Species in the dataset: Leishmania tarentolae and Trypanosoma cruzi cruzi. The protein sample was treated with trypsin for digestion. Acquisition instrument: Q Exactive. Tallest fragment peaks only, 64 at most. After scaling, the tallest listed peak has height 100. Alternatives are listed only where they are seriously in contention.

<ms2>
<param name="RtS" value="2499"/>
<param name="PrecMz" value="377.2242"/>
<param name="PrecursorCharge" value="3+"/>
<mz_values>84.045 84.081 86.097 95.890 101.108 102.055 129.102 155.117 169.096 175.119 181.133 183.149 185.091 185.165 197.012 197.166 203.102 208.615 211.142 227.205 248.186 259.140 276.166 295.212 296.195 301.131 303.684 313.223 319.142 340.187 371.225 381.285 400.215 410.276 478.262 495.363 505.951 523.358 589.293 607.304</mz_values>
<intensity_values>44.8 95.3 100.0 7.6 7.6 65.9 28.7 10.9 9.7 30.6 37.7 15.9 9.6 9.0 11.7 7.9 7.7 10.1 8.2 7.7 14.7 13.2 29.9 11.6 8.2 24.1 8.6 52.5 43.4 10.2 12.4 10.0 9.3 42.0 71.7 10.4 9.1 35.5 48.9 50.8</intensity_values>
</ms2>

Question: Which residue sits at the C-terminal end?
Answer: It is arginine (R).

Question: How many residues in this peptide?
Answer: Number of residues: 10.

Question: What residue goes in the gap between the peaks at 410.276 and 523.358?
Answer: Here the gap is 113.082, a match for leucine or isoleucine (L/I) with its residue mass of 113.084.

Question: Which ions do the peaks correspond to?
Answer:
| m/z | ion |
|---|---|
| 84.045 | imm. E-H2O |
| 84.081 | imm. K-NH3 |
| 86.097 | imm. L/I |
| 101.108 | a1 |
| 102.055 | imm. E |
| 169.096 | internal-AP |
| 175.119 | y1 |
| 183.149 | internal-PI-CO |
| 185.091 | internal-TT-H2O |
| 203.102 | internal-TT |
| 211.142 | internal-PI |
| 259.140 | y2-NH3 |
| 276.166 | y2 |
| 295.212 | b3-H2O |
| 296.195 | b3-NH3 |
| 313.223 | b3 |
| 340.187 | internal-PIE |
| 400.215 | y7-H2O^2+ |
| 410.276 | b4 |
| 478.262 | y4 |
| 495.363 | a5 |
| 523.358 | b5 |
| 589.293 | y5-H2O |
| 607.304 | y5 |

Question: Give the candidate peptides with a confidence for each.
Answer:
1. KLAPIETTTR: secure, 99%

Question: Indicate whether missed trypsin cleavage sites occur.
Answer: Missed sites: 1, after K1.

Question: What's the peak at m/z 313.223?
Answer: m/z 313.223 represents b3, namely the first 3 residues (KLA), charge 1+.

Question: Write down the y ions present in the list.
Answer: y1, y2, y4 and y5.